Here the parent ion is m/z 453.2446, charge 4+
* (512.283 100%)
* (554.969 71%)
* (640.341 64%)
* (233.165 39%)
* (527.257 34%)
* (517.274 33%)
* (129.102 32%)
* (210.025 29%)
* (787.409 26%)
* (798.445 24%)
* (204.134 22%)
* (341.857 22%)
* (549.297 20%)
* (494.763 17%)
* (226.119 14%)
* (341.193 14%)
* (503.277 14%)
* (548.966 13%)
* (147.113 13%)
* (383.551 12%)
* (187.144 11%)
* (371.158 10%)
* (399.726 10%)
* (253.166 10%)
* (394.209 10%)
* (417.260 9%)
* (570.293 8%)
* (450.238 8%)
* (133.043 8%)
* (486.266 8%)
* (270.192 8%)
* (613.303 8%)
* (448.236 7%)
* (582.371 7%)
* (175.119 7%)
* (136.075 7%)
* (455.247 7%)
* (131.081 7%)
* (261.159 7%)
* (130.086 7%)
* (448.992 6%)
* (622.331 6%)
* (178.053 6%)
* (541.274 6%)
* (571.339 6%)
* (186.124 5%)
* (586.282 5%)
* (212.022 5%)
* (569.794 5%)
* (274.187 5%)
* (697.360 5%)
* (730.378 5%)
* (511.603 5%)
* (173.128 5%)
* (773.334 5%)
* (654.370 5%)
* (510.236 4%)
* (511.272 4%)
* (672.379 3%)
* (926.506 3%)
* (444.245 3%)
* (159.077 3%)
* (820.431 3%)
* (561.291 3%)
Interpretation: FLRPGTDPQSEKLHGK
Conf.: 99%
Modifications: none
Elemental formula: C80H128N24O24
Calculated mass: 1808.9533 Da
Mass error: -2.2 ppm
Cleavages seen: 12 of 15
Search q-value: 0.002
Source protein: Zinc finger protein 460 (ZNF460, Q14592)
Protein positions: 106-121
Neutral mass: 1808.949 Da
Cleavage: one end was not made by the enzyme
Residues the ladder does not order: P4-G5, S10-E11, K12-L13
Peaks accounted for:
- y(1)-H2O, 129.102
- y(1)-NH3, 130.086
- int GT-CO, 131.081
- y(1), 147.113
- int GT, 159.077
- y(2)-H2O, 186.124
- y(2), 204.134
- int PQ, 226.119
- a(2), 233.165
- b(2), 261.159
- int LR, 270.192
- y(3), 341.193
- y(9) 3+, 341.857
- int PGTD, 371.158
- b(7) 2+, 394.209
- y(7) 2+, 399.726
- b(3), 417.260
- prec-NH3 4+, 448.992
- y(8)-NH3 2+, 455.247
- y(9)-H2O 2+, 503.277
- y(9) 2+, 512.283
- y(14) 3+, 517.274
- b(10)-H2O 2+, 541.274
- y(15) 3+, 554.969
- y(10) 2+, 569.794
- b(5), 571.339
- y(5), 582.371
- b(6)-H2O, 654.370
- b(6), 672.379
- y(13) 2+, 697.360
- b(7), 787.409
- y(7), 798.445
- y(8), 926.506

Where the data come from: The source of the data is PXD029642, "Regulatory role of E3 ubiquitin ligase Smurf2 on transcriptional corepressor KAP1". The sample material stems from Homo sapiens. Sample conditions: strain: HEK293T; material: cells; genotype: FLAG-KAP1 overexpression. Proteins were digested with trypsin. Recorded with HCD fragmentation (instrument: Q Exactive).